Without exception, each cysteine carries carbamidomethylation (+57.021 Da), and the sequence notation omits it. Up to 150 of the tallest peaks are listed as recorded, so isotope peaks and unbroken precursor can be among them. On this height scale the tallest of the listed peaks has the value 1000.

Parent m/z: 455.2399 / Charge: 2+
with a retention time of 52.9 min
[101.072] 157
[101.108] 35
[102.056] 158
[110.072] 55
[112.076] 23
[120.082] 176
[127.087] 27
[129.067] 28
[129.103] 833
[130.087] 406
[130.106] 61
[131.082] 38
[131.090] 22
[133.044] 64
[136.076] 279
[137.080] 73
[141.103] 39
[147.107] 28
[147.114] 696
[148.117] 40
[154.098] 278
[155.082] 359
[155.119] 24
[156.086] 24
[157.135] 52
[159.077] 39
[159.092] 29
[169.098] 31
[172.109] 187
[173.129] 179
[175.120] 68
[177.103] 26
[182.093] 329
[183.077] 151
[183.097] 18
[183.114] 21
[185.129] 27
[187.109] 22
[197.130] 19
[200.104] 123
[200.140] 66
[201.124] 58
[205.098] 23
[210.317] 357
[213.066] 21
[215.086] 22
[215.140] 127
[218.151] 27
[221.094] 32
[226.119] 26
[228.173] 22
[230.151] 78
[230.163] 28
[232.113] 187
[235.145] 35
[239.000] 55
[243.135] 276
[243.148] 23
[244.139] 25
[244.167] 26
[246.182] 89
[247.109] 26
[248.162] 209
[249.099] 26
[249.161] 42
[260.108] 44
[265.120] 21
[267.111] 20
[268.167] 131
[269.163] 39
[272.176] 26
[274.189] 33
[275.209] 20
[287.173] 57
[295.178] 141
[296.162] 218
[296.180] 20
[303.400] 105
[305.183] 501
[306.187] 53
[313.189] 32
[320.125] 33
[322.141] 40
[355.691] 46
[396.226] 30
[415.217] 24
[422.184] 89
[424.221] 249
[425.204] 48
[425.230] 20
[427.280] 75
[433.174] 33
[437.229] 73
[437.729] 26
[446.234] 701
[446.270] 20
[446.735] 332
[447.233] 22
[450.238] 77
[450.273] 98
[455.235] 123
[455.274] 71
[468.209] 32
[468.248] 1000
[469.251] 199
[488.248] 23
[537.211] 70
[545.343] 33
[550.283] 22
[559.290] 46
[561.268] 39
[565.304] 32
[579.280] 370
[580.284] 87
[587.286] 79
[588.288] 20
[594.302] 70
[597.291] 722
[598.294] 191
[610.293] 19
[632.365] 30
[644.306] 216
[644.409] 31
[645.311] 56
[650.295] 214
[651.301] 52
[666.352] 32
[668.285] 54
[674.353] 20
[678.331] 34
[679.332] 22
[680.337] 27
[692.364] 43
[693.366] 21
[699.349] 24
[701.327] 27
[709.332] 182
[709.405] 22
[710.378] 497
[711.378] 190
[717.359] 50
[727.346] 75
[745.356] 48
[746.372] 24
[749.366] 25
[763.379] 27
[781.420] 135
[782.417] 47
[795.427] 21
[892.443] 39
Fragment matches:
147.114 y1
248.162 y2
305.183 y3
468.248 y4
597.291 y5
710.378 y6
355.691 y6++
781.420 y7
200.104 b2
313.189 b3
129.103 y1-H2O
130.087 y1-NH3
230.151 y2-H2O
287.173 y3-H2O
450.238 y4-H2O
579.280 y5-H2O
692.364 y6-H2O
182.093 b2-H2O
183.077 b2-NH3
295.178 b3-H2O
296.162 b3-NH3
424.221 b4-H2O
425.204 b4-NH3
587.286 b5-H2O
644.306 b6-H2O
745.356 b7-H2O
101.072 a1
172.109 a2
446.234 parent-H2O++
131.082 internal GT-CO
157.135 internal AL-CO
159.077 internal GT
185.129 internal AL
215.140 internal LE-CO
221.094 internal YG
243.135 internal LE
322.141 internal YGT
101.108 imm K
102.056 imm E
136.076 imm Y
130.106 y1-H2O isotope
131.090 y1-NH3 isotope
137.080 imm Y isotope
148.117 y1 isotope
183.097 b2-H2O isotope
244.139 internal LE isotope
296.180 b3-H2O isotope
306.187 y3 isotope
446.735 parent-H2O++ isotope
447.233 parent-H2O++ 2nd isotope
469.251 y4 isotope
580.284 y5-H2O isotope
588.288 b5-H2O isotope
598.294 y5 isotope
645.311 b6-H2O isotope
693.366 y6-H2O isotope
711.378 y6 isotope
782.417 y7 isotope
Proposed peptides: {"QALEYGTK": 0.99}
Mods: none | Chemical formula: C40H64N10O14 | Monoisotopic mass: 908.4603 Da | Matched intensity: 68% | Cleavages seen: 7 of 7 | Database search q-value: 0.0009 | Source protein: Succinate--CoA ligase [ADP/GDP-forming] subunit alpha, mitochondrial (Scsalpha1, Q94522) | Residues: 56-63 | Organism: Drosophila melanogaster | Measured neutral mass: 908.465 Da | Termini: one end was not made by the enzyme

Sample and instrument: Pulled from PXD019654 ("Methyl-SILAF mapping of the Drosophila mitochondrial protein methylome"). The sample derives from Drosophila melanogaster. Digestion was done with trypsin. Fragment ions were generated by HCD.